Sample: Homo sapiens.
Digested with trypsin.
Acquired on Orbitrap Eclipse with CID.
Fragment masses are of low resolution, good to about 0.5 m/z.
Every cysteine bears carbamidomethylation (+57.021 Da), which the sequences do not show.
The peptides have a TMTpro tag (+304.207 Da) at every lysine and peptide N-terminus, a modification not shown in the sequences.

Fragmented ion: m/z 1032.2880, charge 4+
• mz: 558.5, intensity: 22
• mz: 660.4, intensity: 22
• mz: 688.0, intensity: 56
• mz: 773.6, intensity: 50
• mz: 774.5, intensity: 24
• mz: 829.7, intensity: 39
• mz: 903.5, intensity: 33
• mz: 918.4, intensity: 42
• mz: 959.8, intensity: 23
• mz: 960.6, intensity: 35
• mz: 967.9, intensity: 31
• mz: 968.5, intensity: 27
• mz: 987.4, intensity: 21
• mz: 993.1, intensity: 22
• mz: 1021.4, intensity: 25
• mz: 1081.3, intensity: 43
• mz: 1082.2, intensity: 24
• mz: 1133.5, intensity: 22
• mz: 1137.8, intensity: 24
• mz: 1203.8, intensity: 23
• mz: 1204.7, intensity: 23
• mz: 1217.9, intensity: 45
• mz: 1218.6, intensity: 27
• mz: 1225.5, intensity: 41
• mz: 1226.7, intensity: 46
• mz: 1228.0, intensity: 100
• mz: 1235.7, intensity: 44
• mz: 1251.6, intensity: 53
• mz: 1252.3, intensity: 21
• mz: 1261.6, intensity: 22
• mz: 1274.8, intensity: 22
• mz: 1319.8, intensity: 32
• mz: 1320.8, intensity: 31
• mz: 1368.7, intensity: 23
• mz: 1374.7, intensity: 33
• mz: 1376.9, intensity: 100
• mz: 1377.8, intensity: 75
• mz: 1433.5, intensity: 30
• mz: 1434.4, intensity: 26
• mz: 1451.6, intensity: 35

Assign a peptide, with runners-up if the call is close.
LLENEETQINGFCIIENFKGFTM[+15.9949]QQAASLR
Estimated confidence: near certain, 99%

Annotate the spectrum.
b3 (660.4), y7 or b11++ (773.6), y12++ (829.7), b5 (903.5), y21+++ (918.4), y9 (1021.4), y16++ (1081.3), b7 (1133.5), y17++ (1137.8), y18++ (1217.9), y11 (1225.5), b8 (1261.6), y20++ (1319.8), b9 (1374.7), y21++ (1376.9), y22++ (1433.5), b19++ (1451.6)